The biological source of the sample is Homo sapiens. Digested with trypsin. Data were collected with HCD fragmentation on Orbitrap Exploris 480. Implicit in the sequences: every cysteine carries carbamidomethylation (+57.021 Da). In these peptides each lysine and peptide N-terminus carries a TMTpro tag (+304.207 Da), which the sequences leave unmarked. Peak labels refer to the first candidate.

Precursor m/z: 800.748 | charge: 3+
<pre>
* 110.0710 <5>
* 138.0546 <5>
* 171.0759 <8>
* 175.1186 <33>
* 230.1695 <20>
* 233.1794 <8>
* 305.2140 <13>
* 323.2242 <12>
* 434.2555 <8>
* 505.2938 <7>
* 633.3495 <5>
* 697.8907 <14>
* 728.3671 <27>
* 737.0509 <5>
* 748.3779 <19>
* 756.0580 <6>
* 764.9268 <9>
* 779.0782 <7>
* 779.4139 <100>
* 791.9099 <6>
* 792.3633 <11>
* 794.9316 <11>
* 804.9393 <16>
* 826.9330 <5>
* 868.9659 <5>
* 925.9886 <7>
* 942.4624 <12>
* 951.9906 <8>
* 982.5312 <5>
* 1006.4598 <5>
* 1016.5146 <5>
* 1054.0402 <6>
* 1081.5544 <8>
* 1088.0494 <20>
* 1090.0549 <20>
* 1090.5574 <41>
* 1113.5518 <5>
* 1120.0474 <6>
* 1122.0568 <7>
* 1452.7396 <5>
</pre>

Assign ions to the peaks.
* 175.1186 = y1 +R
* 792.3633 = y6
* 1006.4598 = y8 +VD
* 826.9330 = y11²⁺ +VKD
* 434.2555 = b1 +E
* 505.2938 = b2 +A
* 633.3495 = b3 +Q
* 748.3779 = b4 +D
* 697.8907 = b7²⁺ +VKD
* 804.9393 = b9²⁺ +VD
* 868.9659 = b10²⁺ +Q
* 925.9886 = b11²⁺ +N
* 982.5312 = b12²⁺ +L
* 1113.5518 = b14²⁺ +M[+15.9949]D
* 728.3671 = y6-CH4SO
* 942.4624 = y8-CH4SO
* 794.9316 = y11-CH4SO²⁺
* 779.4139 = p-CH4SO³⁺
* 305.2140 = tag ion

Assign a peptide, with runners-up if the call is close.
EAQDVKDVDQNLM[+15.9949]DR
Est. probability: 0.99

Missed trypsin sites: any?
Total missed: 1 (after K6).

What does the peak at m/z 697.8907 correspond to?
At m/z 697.8907: b7²⁺, corresponding to the first 7 residues (EAQDVKD), charge 2+.